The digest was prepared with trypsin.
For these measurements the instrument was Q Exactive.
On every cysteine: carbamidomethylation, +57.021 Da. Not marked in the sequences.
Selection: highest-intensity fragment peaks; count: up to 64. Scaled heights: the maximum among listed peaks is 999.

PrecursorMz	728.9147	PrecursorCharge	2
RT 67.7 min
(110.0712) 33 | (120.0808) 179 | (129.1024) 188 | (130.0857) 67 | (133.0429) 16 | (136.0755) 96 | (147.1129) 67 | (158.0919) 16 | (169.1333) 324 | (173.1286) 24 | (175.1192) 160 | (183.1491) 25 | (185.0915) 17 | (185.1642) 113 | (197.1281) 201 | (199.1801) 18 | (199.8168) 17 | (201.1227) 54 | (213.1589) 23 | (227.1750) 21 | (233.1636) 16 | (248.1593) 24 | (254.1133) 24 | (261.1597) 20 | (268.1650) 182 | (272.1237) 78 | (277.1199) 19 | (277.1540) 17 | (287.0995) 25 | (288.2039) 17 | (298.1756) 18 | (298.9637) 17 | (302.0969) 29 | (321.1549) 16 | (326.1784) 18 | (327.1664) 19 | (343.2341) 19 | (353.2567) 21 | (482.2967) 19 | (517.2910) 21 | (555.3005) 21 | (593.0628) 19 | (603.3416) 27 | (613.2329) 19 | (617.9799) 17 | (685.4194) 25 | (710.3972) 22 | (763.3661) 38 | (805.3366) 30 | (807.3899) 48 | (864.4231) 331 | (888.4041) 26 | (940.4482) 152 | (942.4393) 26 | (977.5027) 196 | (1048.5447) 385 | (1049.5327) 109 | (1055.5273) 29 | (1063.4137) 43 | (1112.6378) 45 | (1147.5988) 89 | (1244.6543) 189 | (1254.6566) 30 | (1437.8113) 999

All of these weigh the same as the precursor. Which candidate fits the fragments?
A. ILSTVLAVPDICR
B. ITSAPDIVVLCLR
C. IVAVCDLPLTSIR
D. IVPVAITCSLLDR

Chosen: D (IVPVAITCSLLDR).

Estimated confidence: 99%
Identified fragments: 133.04: imm C(cam), 158.09: y_1-NH3, 175.12: y_1, 185.16: a_2, 213.16: b_2, 268.17: int. PVA, 482.30: int. PVAIT, 603.34: y_5, 763.37: y_6, 864.42: y_7, 977.50: y_8, 1048.54: y_9, 1147.60: y_10, 1244.65: y_11